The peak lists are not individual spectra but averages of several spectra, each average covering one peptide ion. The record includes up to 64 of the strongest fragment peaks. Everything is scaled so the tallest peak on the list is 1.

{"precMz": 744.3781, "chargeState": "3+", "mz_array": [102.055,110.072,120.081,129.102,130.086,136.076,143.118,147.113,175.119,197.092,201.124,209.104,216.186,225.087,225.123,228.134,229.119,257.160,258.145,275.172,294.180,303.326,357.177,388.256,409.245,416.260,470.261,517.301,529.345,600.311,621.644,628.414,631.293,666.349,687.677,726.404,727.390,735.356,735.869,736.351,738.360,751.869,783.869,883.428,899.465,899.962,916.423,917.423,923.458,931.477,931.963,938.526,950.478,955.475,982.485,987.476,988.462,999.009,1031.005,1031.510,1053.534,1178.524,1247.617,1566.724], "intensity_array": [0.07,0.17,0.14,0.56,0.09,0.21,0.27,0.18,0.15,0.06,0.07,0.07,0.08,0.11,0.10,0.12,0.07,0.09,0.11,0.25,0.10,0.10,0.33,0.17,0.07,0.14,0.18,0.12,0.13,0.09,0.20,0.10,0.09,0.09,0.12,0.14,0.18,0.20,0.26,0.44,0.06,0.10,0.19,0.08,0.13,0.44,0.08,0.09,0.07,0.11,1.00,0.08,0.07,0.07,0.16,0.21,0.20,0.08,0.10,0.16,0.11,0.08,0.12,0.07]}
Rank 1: VAPTPAKPM[+15.9949]GPN[+0.9840]DYM[+15.9949]VIGLAR, probability 0.99
Intensity explained: 39%; Residues the ladder does not order: V1-A2, A6-K7, P8-N12, Y14-M15, G18-A20
Peaks accounted for: {"y17++": 931.963, "y17-CH4SO++": 899.962, "a2": 143.118, "Y immonium": 136.076, "y14++": 783.869, "y19++ isotope": 1031.510, "y18++": 982.485, "y1": 175.119, "y4": 416.260, "y5": 529.345, "y19+++": 687.677, "y11-H2O": 1247.617, "y9": 1053.534, "y19++": 1031.005, "y6": 628.414, "y14-CH4SO++": 751.869, "y8": 938.526, "y16++": 883.428, "y19-CH4SO++": 999.009, "y18-CH4SO++": 950.478, "y14": 1566.724, "y17-NH3++": 923.458}

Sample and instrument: Sampled organism(s): Escherichia coli. Which fragmentation method? HCD.